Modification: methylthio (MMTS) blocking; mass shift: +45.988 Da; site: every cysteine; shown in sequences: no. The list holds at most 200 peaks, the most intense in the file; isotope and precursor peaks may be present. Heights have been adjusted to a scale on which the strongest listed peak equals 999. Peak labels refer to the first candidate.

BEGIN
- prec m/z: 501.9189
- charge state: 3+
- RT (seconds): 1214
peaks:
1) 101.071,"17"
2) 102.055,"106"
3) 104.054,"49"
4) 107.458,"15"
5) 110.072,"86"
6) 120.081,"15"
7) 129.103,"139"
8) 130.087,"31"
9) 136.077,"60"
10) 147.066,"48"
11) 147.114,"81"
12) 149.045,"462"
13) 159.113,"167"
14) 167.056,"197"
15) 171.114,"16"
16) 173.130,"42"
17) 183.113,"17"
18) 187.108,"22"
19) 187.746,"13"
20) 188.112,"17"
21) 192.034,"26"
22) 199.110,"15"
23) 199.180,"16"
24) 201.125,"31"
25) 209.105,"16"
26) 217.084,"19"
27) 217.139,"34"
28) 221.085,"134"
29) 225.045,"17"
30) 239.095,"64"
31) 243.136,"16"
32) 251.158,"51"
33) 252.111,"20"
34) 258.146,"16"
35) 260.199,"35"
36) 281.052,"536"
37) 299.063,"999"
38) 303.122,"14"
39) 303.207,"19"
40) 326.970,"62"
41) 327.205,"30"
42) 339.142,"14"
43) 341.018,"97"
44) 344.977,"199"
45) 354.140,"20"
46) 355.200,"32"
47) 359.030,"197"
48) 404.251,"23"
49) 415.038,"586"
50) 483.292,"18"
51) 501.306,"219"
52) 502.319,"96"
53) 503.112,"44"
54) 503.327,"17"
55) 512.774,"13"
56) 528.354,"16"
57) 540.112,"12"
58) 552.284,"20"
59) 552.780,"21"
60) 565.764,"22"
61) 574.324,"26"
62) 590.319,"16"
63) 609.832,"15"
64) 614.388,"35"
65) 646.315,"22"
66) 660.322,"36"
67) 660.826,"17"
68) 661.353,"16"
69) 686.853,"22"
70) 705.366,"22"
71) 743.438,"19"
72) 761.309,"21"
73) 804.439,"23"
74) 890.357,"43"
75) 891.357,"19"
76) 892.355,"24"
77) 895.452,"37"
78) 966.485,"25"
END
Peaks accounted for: 101.071 = Imm-Q | 102.055 = Imm-E | 104.054 = Imm-M | 129.103 = y1-H2O | 130.087 = y1-NH3 | 147.114 = y1 | 251.158 = y5 2+ | 303.207 = y3 | 404.251 = y4 | 483.292 = y5-H2O | 614.388 = y6 | 686.853 = y12 2+ | 743.438 = y7 | 761.309 = b6 | 890.357 = b7 | 891.357 = b7 isotope
Peptide matches:
* MKDEQEELPTGVK: good, 90%
Intensity explained: 12% | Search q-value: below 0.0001 | Species: Saccharomyces cerevisiae | Neutral mass: 1502.735 Da

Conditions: Origin (species): Saccharomyces cerevisiae. Experimental condition: material: mitochondria; method: Orbitrap Exploris 480, DDA positive mode. enzyme=trypsin.